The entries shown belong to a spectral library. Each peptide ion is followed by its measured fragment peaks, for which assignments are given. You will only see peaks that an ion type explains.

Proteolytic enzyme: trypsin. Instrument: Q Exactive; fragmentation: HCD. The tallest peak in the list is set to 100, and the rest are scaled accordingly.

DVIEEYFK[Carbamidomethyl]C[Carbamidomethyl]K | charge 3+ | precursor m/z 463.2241
[
102.056 (6) <E immonium>
120.081 (45) <F immonium>
129.103 (14) <y1-H2O>
130.087 (11) <y1-NH3>
136.076 (34) <Y immonium>
147.113 (15) <y1>
187.108 (100) <a2>
215.104 (14) <b2>
307.144 (8) <y2>
372.176 (5) <IEE internal>
457.216 (7) <prec-H2O+++>
492.263 (12) <y3>
521.738 (18) <y7-H2O++>
530.742 (8) <y7++>
587.286 (9) <y8++>
639.330 (13) <y4>
802.394 (15) <y5>
931.434 (20) <y6>
1060.477 (11) <y7>
]
Posterior probability: 0.90

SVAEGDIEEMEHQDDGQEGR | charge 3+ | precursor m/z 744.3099
[
101.071 (3) <Q immonium>
102.056 (6) <E immonium>
110.072 (3) <H immonium>
159.113 (100) <a2>
173.093 (8) <AE-CO internal>
175.119 (7) <y1>
187.108 (46) <b2>
201.087 (14) <AE internal>
215.140 (7) <IE-CO internal>
232.141 (7) <y2>
243.134 (2) <IE internal>
244.094 (2) <QD internal>
258.145 (14) <b3>
361.184 (3) <y3>
369.178 (2) <b4-H2O>
373.136 (7) <AEGD internal>
387.190 (2) <b4>
521.223 (3) <y9++>
546.264 (14) <y5>
661.288 (8) <y6>
715.779 (6) <y12++>
771.306 (6) <y13-H2O++>
776.321 (9) <y7>
780.308 (12) <y13++>
836.847 (16) <y14++>
885.358 (2) <y15-H2O++>
894.359 (6) <y15++>
904.377 (10) <y8>
922.871 (37) <y16++>
978.387 (6) <y17-H2O++>
987.391 (20) <y17++>
1013.908 (5) <y18-H2O++>
1014.398 (9) <y18-NH3++>
1022.912 (51) <y18++>
1041.435 (16) <y9>
1170.475 (8) <y10>
1301.507 (5) <y11>
1430.555 (4) <y12>
]
Posterior probability: 0.99